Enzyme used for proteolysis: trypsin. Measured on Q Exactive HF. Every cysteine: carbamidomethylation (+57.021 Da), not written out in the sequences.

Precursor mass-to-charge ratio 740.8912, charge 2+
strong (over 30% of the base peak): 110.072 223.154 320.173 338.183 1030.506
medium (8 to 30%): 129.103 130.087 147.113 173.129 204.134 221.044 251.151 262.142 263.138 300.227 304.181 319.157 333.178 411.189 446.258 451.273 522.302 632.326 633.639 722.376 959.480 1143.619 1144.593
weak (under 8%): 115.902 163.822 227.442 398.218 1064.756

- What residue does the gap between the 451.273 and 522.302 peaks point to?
  Observed 71.029, residue mass 71.037, matched to alanine (A).

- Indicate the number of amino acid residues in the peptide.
  14 residues long.

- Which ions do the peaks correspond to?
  {"147.113": "y1 +K", "262.142": "y2 +D", "333.178": "y3 +A", "446.258": "y4 +I", "632.326": "y6 +GE", "959.480": "y9 +AQQ", "1030.506": "y10 +A", "1143.619": "y11 +I", "338.183": "b3 +SIH", "451.273": "b4 +I", "522.302": "b5 +A", "129.103": "y1-H2O", "130.087": "y1-NH3", "320.173": "b3-H2O", "173.129": "a2", "223.154": "internal-IH-CO", "251.151": "internal-IH", "110.072": "imm(H)"}

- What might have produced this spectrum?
  SIHIAAQQGEIADK - 99%

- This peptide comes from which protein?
  Purine nucleoside phosphorylase DeoD-type (deoD, Q04L76, Streptococcus pneumoniae), residues 2 to 15.

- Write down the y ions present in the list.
  y1, y2, y3, y4, y6, y9, y10 and y11.

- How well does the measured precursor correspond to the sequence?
  A theoretical m/z of 740.8914 puts the error at -0.2 ppm.

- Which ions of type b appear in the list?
  b3, b4 and b5.